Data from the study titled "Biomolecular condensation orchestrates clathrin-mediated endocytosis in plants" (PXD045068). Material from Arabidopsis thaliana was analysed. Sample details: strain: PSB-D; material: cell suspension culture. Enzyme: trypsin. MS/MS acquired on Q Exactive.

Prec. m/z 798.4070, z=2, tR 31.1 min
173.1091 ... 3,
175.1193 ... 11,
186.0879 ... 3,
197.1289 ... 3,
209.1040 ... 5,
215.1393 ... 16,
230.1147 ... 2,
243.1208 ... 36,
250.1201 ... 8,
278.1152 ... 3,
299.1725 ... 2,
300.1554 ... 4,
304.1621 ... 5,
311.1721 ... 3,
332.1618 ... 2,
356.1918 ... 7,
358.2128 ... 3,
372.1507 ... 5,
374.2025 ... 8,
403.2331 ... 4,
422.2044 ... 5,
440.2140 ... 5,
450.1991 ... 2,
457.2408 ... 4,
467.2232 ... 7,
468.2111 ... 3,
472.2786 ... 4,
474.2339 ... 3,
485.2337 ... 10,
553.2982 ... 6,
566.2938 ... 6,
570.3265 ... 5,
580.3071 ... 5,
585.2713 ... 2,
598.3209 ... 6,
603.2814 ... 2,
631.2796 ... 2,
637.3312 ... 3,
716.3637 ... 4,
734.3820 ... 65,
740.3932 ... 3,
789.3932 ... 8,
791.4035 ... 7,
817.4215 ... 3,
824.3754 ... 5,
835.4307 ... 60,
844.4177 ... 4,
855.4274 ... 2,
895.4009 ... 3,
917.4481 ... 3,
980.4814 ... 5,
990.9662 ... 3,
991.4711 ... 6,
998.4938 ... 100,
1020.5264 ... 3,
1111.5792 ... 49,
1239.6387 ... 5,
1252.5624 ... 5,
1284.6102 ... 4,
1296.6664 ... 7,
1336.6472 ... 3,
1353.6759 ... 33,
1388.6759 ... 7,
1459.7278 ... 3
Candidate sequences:
1. LEGGQLYTPAYVER, 0.99
Formula: C72H110N18O23
Monoisotopic mass: 1594.7991 Da
Matched intensity: 72%
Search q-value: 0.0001
Matched peaks: 175.12 -> y1 | 304.16 -> y2 | 403.23 -> y3 | 566.29 -> y4 | 637.33 -> y5 | 734.38 -> y6 | 835.43 -> y7 | 998.49 -> y8 | 1111.58 -> y9 | 1239.64 -> y10 | 1296.67 -> y11 | 1353.68 -> y12 | 300.16 -> b3 | 485.23 -> b5 | 598.32 -> b6 | 817.42 -> y7-H2O | 980.48 -> y8-H2O | 1336.65 -> y12-NH3 | 467.22 -> b5-H2O | 468.21 -> b5-NH3 | 580.31 -> b6-H2O | 844.42 -> b8-H2O | 215.14 -> a2 | 457.24 -> a5 | 570.33 -> a6 | 186.09 -> int. GQ | 299.17 -> int. GQL | 332.16 -> int. PAY | 356.19 -> int. GGQL | 372.15 -> int. EGGQ